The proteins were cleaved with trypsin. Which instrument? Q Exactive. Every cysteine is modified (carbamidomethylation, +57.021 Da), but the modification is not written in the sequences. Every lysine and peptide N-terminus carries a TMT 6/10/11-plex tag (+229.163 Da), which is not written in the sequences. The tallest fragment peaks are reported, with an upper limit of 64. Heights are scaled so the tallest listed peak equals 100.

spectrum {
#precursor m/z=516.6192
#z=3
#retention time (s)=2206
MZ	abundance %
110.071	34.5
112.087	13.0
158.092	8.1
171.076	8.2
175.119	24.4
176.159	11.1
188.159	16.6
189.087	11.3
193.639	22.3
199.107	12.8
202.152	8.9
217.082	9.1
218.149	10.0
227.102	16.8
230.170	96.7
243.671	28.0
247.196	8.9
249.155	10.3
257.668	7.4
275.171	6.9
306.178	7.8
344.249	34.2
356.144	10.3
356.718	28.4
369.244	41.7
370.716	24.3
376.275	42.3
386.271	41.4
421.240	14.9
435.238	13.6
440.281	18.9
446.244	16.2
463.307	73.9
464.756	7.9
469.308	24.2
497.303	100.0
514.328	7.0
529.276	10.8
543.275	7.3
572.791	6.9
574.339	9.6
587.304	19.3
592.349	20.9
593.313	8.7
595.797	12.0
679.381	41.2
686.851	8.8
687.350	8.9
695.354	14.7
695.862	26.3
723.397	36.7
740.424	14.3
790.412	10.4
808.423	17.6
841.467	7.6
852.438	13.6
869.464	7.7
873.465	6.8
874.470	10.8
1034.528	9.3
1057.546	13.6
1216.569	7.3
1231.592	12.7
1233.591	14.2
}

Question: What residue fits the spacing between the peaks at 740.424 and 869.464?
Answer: The residue matching the gap of 129.040 is glutamate (E), residue mass 129.043.

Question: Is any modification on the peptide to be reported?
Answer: The answer is no.

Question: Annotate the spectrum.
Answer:
  112.087 imm(R-NH3)
  189.087 ES-CO internal
  193.639 b1^2
  199.107 PE-CO internal
  217.082 ES internal
  227.102 PE internal
  230.170 tag ion
  249.155 b2-NH3^2
  257.668 b2^2
  356.144 PEE internal
  370.716 b4^2
  376.275 y1
  386.271 b1
  435.238 b5^2
  463.307 y2
  497.303 b2-NH3
  514.328 b2
  543.275 b7^2
  572.791 y8-H2O^2
  574.339 y3-H2O
  592.349 y3
  679.381 y4
  723.397 b4-NH3
  740.424 b4
  790.412 y5-H2O
  808.423 y5
  841.467 a5
  852.438 b5-NH3
  869.464 b5
  1034.528 y7

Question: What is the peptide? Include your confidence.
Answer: RQPEESESK 99%